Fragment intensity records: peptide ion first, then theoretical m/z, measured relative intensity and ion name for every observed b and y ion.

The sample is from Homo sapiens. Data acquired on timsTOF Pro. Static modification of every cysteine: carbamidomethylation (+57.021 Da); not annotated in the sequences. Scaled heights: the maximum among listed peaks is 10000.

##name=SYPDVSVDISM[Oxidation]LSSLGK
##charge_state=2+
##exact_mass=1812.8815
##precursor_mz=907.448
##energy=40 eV
Peak: 317.22, Intensity: 10000 (y3)
Peak: 604.37, Intensity: 7651 (y6)
Peak: 562.25, Intensity: 6260 (b5)
Peak: 751.40, Intensity: 6001 (y7)
Peak: 1165.61, Intensity: 6001 (y11)
Peak: 491.28, Intensity: 4783 (y5)
Peak: 1252.65, Intensity: 4695 (y12)
Peak: 838.43, Intensity: 4348 (y8)
Peak: 463.18, Intensity: 4175 (b4)
Peak: 976.46, Intensity: 4087 (b9)
Peak: 348.16, Intensity: 2783 (b3)
Peak: 649.28, Intensity: 2347 (b6)
Peak: 1066.54, Intensity: 2261 (y10)
Peak: 1351.71, Intensity: 870 (y13)

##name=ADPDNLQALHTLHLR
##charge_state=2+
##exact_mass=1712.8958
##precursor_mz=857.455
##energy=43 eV
Peak: 960.57, Intensity: 10000 (y8)
Peak: 776.45, Intensity: 7935 (y6)
Peak: 513.19, Intensity: 5327 (b5)
Peak: 639.39, Intensity: 5054 (y5)
Peak: 538.35, Intensity: 4729 (y4)
Peak: 425.26, Intensity: 3860 (y3)
Peak: 626.28, Intensity: 3804 (b6)
Peak: 889.54, Intensity: 3640 (y7)
Peak: 399.15, Intensity: 3315 (b4)
Peak: 754.34, Intensity: 2554 (b7)
Peak: 1088.63, Intensity: 2445 (y9)
Peak: 288.20, Intensity: 2391 (y2)
Peak: 938.46, Intensity: 2228 (b9)
Peak: 1201.72, Intensity: 2065 (y10)
Peak: 825.37, Intensity: 1522 (b8)
Peak: 1075.52, Intensity: 1250 (b10)
Peak: 1539.79, Intensity: 544 (b14)

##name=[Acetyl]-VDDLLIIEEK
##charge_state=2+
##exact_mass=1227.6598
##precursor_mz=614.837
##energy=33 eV
Peak: 372.14, Intensity: 10000 (b3)
Peak: 518.28, Intensity: 6440 (y4)
Peak: 485.22, Intensity: 3708 (b4)
Peak: 405.20, Intensity: 3596 (y3)
Peak: 631.37, Intensity: 3071 (y5)
Peak: 257.11, Intensity: 2698 (b2)
Peak: 744.45, Intensity: 2585 (y6)
Peak: 276.16, Intensity: 1985 (y2)
Peak: 972.56, Intensity: 1985 (y8)
Peak: 598.31, Intensity: 1873 (b5)
Peak: 1087.59, Intensity: 1349 (y9)
Peak: 824.48, Intensity: 974 (b7)
Peak: 711.39, Intensity: 936 (b6)
Peak: 857.53, Intensity: 787 (y7)

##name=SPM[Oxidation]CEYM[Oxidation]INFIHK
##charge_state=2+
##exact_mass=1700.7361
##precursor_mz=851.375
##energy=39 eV
Peak: 397.26, Intensity: 10000 (y3)
Peak: 658.37, Intensity: 7593 (y5)
Peak: 1044.38, Intensity: 7593 (b8)
Peak: 1210.59, Intensity: 6582 (y9)
Peak: 544.32, Intensity: 6328 (y4)
Peak: 1081.55, Intensity: 6074 (y8)
Peak: 284.17, Intensity: 5317 (y2)
Peak: 931.30, Intensity: 5317 (b7)
Peak: 1158.43, Intensity: 3164 (b9)
Peak: 771.45, Intensity: 1519 (y6)

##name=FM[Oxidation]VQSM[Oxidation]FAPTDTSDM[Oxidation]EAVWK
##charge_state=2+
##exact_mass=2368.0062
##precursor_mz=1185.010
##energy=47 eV
Peak: 432.26, Intensity: 10000 (y3)
Peak: 333.19, Intensity: 7334 (y2)
Peak: 295.11, Intensity: 7251 (b2)
Peak: 1466.65, Intensity: 6919 (y13)
Peak: 522.24, Intensity: 4917 (b4)
Peak: 1071.46, Intensity: 4751 (b9)
Peak: 974.41, Intensity: 4583 (b8)
Peak: 981.43, Intensity: 4583 (y8)
Peak: 394.18, Intensity: 4500 (b3)
Peak: 756.31, Intensity: 4417 (b6)
Peak: 1395.61, Intensity: 4250 (y12)
Peak: 903.37, Intensity: 3999 (b7)
Peak: 779.38, Intensity: 3916 (y6)
Peak: 1298.56, Intensity: 3916 (y11)
Peak: 609.27, Intensity: 3750 (b5)
Peak: 632.34, Intensity: 3416 (y5)
Peak: 1197.51, Intensity: 3333 (y10)
Peak: 1287.54, Intensity: 2917 (b11)
Peak: 1082.48, Intensity: 2167 (y9)
Peak: 503.30, Intensity: 2000 (y4)
Peak: 894.40, Intensity: 833 (y7)
Peak: 1172.51, Intensity: 833 (b10)

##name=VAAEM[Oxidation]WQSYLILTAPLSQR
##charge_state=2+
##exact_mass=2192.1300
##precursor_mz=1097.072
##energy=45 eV
Peak: 600.35, Intensity: 10000 (y5)
Peak: 885.52, Intensity: 7812 (y8)
Peak: 671.38, Intensity: 6353 (y6)
Peak: 772.43, Intensity: 6133 (y7)
Peak: 371.19, Intensity: 4233 (b4)
Peak: 1361.78, Intensity: 3577 (y12)
Peak: 303.18, Intensity: 3066 (y2)
Peak: 1522.76, Intensity: 2993 (b13)
Peak: 919.40, Intensity: 2773 (b8)
Peak: 1675.92, Intensity: 2627 (y14)
Peak: 832.37, Intensity: 2263 (b7)
Peak: 1195.55, Intensity: 1678 (b10)
Peak: 1111.68, Intensity: 1606 (y10)
Peak: 998.60, Intensity: 1533 (y9)
Peak: 1274.75, Intensity: 1460 (y11)
Peak: 1421.71, Intensity: 876 (b12)
Peak: 518.23, Intensity: 803 (b5)
Peak: 1082.46, Intensity: 803 (b9)
Peak: 1308.63, Intensity: 730 (b11)

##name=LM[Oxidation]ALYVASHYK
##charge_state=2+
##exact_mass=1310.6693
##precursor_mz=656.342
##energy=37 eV
Peak: 704.37, Intensity: 10000 (y6)
Peak: 332.16, Intensity: 9097 (b3)
Peak: 867.44, Intensity: 8916 (y7)
Peak: 534.27, Intensity: 5928 (y4)
Peak: 261.13, Intensity: 5703 (b2)
Peak: 605.30, Intensity: 3665 (y5)
Peak: 447.24, Intensity: 3574 (y3)
Peak: 608.31, Intensity: 3484 (b5)
Peak: 980.52, Intensity: 2852 (y8)
Peak: 1198.59, Intensity: 2534 (y10)
Peak: 445.25, Intensity: 2307 (b4)
Peak: 310.18, Intensity: 2217 (y2)
Peak: 707.38, Intensity: 1991 (b6)
Peak: 1051.56, Intensity: 1312 (y9)
Peak: 865.45, Intensity: 1267 (b8)

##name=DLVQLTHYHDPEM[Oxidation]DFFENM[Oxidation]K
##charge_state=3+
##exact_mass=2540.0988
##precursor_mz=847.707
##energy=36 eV
Peak: 660.32, Intensity: 10000 (b11^2+)
Peak: 1067.46, Intensity: 9595 (b17^2+)
Peak: 328.19, Intensity: 7979 (b3)
Peak: 611.80, Intensity: 7778 (b10^2+)
Peak: 554.28, Intensity: 7271 (b9^2+)
Peak: 408.19, Intensity: 6162 (y3)
Peak: 929.41, Intensity: 6060 (b15^2+)
Peak: 986.90, Intensity: 6060 (y15^2+)
Peak: 1043.44, Intensity: 5962 (y16^2+)
Peak: 831.37, Intensity: 5254 (y6)
Peak: 569.33, Intensity: 5151 (b5)
Peak: 1157.00, Intensity: 4849 (y18^2+)
Peak: 1319.53, Intensity: 4849 (y10)
Peak: 867.84, Intensity: 4443 (y13^2+)
Peak: 936.37, Intensity: 4243 (y14^2+)
Peak: 807.44, Intensity: 3838 (b7)
Peak: 229.12, Intensity: 3738 (b2)
Peak: 855.88, Intensity: 3635 (b14^2+)
Peak: 660.27, Intensity: 3333 (y10^2+)
Peak: 786.31, Intensity: 2222 (y12^2+)
Peak: 670.38, Intensity: 1313 (b6)
Peak: 1107.56, Intensity: 1111 (b9)

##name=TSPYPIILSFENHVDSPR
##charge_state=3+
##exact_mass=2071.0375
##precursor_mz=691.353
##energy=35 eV
Peak: 812.43, Intensity: 10000 (y14^2+)
Peak: 1187.54, Intensity: 8032 (y10)
Peak: 594.28, Intensity: 7480 (y10^2+)
Peak: 942.49, Intensity: 7324 (y16^2+)
Peak: 710.36, Intensity: 7246 (y6)
Peak: 359.20, Intensity: 7007 (y3)
Peak: 474.23, Intensity: 6929 (y4)
Peak: 707.36, Intensity: 6455 (y12^2+)
Peak: 272.17, Intensity: 6221 (y2)
Peak: 449.20, Intensity: 5195 (b4)
Peak: 953.44, Intensity: 5195 (y8)
Peak: 573.30, Intensity: 4724 (y5)
Peak: 893.96, Intensity: 4568 (y15^2+)
Peak: 650.82, Intensity: 4409 (y11^2+)
Peak: 763.90, Intensity: 4331 (y13^2+)
Peak: 550.76, Intensity: 3857 (y9^2+)
Peak: 1100.51, Intensity: 3857 (y9)
Peak: 824.40, Intensity: 3623 (y7)
Peak: 1119.61, Intensity: 3623 (b10)
Peak: 1300.63, Intensity: 3542 (y11)
Peak: 949.47, Intensity: 2993 (b17^2+)
Peak: 885.51, Intensity: 2834 (b8)
Peak: 857.43, Intensity: 2598 (b15^2+)
Peak: 750.38, Intensity: 2284 (b13^2+)
Peak: 972.54, Intensity: 2205 (b9)
Peak: 1413.71, Intensity: 945 (y12)